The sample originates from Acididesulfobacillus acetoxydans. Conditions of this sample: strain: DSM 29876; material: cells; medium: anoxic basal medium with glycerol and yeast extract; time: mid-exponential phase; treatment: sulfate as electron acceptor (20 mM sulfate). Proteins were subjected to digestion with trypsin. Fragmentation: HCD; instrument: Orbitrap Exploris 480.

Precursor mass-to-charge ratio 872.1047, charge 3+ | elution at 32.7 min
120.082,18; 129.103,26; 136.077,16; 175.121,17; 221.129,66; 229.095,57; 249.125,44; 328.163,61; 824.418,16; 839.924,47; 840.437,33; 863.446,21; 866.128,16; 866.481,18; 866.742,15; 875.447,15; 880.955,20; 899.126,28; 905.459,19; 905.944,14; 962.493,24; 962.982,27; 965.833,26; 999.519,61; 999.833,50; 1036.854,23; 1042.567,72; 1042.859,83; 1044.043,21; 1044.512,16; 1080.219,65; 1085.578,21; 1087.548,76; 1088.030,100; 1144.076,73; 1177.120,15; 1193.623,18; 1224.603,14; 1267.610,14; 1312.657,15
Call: NNVISYYLSSEAGEADNLRWGKK, 90%
Mods: none | Theoretical neutral mass: 2613.2823 Da | Mass error: +3.8 ppm | Matched intensity: 30% | Bond coverage: 7 of 22 | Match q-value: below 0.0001 | Protein match: Ketoisovalerate oxidoreductase subunit VorB (DEACI_0621, A0A8S0Y1U5) | Protein positions: 205-227 | Taxon: Acididesulfobacillus acetoxydans | Measured neutral mass: 2613.292 Da | Residues whose order the peaks leave open: S9-K23
Annotation:
y1-H2O	129.10
immonium Y	136.08
b2	229.10
b3	328.16
y15++	824.42
y16++	880.96
y17++	962.49
y18++	1044.04
y19++	1087.55
y20++	1144.08
y21++	1193.62